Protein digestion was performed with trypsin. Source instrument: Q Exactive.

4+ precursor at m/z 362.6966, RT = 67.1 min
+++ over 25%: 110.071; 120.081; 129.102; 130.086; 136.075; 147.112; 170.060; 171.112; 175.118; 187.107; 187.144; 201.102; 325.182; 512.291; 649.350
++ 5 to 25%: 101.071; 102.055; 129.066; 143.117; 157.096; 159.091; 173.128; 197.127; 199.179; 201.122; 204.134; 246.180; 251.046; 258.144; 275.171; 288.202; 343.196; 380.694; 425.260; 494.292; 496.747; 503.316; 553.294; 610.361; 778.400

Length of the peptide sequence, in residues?
It contains 13 residues.

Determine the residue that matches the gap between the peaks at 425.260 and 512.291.
The residue matching the gap of 87.031 is serine (S), residue mass 87.032.

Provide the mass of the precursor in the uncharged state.
1446.757 Da [(m/z − 1.00728) × 4].

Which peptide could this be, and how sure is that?
LGATIDVEHSHLR (firm)

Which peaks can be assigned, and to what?
102.06,imm E
110.07,imm H
143.12,a2
171.11,b2
175.12,y1
288.20,y2
325.18,y5++
343.20,b4
380.69,y6-H2O++
425.26,y3
496.75,y8++
512.29,y4
553.29,y9++
649.35,y5
778.40,y6

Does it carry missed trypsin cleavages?
Zero missed sites.

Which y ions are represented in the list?
y1, y2, y3, y4, y5, y6, y8 and y9.

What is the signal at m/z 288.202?
What appears at m/z 288.202 is y2, namely the last 2 residues (LR), charge 1+.